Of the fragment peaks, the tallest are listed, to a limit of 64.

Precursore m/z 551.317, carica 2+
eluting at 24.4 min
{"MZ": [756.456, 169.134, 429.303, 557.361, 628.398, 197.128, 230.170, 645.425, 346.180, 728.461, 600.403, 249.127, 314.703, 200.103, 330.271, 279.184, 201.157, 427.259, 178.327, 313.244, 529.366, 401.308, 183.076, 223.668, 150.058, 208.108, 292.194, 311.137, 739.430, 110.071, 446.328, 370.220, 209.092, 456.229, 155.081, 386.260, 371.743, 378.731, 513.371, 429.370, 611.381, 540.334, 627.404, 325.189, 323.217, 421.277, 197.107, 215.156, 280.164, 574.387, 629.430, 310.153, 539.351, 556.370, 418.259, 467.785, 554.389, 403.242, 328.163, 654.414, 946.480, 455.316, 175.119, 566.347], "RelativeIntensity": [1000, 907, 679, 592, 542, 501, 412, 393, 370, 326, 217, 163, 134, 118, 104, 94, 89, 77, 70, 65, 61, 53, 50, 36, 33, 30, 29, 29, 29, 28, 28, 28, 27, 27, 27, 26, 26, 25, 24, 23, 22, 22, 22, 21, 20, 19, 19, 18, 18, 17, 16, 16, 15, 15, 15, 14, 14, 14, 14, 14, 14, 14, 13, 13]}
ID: K[TMT6plex]AQAQPVM (probable)
Mods: a TMT 6/10/11-plex tag on K1
Chemical formula: C45[13C]4H85N12[15N]O13S
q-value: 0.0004
Protein's organism: Homo sapiens
Assigned peaks: y1 = 150.06; int PV-CO = 169.13; int PV = 197.13; int AQ = 200.10; tag ion = 230.17; y2 = 249.13; b4(2+) = 314.70; int QPV = 325.19; int QAQ = 328.16; a1 = 330.27; y3 = 346.18; b5-NH3(2+) = 370.22; b5(2+) = 378.73; a2 = 401.31; b6(2+) = 427.26; b2 = 429.30; y4-H2O = 456.23; b7-H2O(2+) = 467.79; a3 = 529.37; b3-H2O = 539.35; b3-NH3 = 540.33; b3 = 557.36; a4 = 600.40; b4 = 628.40; a5 = 728.46; b5-NH3 = 739.43; b5 = 756.46

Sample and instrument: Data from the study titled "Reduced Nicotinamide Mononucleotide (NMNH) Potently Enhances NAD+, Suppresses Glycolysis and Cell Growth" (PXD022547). The sample material stems from Homo sapiens. Experimental condition: material: cultured cells. The peptides result from digestion with trypsin. Fragmentation by HCD; spectra measured on Orbitrap Fusion Lumos.